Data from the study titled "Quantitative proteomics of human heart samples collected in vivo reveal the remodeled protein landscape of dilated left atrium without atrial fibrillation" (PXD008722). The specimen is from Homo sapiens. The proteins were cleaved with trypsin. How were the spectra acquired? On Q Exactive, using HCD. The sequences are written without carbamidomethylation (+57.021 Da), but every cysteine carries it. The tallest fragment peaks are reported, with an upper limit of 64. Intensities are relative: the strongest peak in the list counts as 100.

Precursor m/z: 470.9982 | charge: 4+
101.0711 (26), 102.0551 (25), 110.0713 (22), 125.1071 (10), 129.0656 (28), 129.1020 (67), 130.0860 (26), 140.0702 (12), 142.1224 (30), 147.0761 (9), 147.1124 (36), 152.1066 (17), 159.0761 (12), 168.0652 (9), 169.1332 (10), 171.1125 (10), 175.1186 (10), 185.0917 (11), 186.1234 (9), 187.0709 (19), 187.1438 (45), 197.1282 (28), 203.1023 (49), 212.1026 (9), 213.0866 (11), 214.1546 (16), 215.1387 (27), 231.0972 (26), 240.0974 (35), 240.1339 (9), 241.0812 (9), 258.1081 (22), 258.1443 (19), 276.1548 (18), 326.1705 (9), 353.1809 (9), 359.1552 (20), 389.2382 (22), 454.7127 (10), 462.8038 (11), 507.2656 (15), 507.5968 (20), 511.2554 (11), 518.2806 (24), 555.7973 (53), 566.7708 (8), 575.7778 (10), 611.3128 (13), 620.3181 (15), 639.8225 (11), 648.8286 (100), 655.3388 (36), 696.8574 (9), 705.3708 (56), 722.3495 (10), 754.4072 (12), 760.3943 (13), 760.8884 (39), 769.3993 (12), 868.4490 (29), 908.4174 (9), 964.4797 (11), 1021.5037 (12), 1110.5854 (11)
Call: LTEQLGEGGKNVHELEK
Match probability: 99%
Monoisotopic mass: 1879.9640 Da
Error: -0.1 ppm
Matched intensity: 77%
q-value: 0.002
Species: Homo sapiens
Cleavage: one end was not made by the enzyme
Matched peaks: 101.0711 = Imm-Q, 102.0551 = Imm-E, 110.0713 = Imm-H, 129.1020 = y1-H2O, 130.0860 = y1-NH3, 147.1124 = y1, 159.0761 = GE-CO internal, 171.1125 = LG internal, 186.1234 = GK internal, 187.0709 = GE internal, 187.1438 = a2, 197.1282 = b2-H2O, 203.1023 = TE-CO internal, 213.0866 = TE-H2O internal, 215.1387 = b2, 231.0972 = TE internal, 240.0974 = EQ-H2O internal, 258.1081 = EQ internal, 258.1443 = y2-H2O, 276.1548 = y2, 326.1705 = b3-H2O, 359.1552 = TEQ internal, 389.2382 = y3, 507.2656 = b10 2+, 518.2806 = y4, 555.7973 = y10 2+, 611.3128 = y11-H2O 2+, 620.3181 = y11 2+, 639.8225 = y12-H2O 2+, 648.8286 = y12 2+, 655.3388 = y5, 696.8574 = y13-NH3 2+, 705.3708 = y13 2+, 754.4072 = y6, 760.3943 = y14-H2O 2+, 760.8884 = y14-NH3 2+, 769.3993 = y14 2+, 868.4490 = y7, 1110.5854 = y10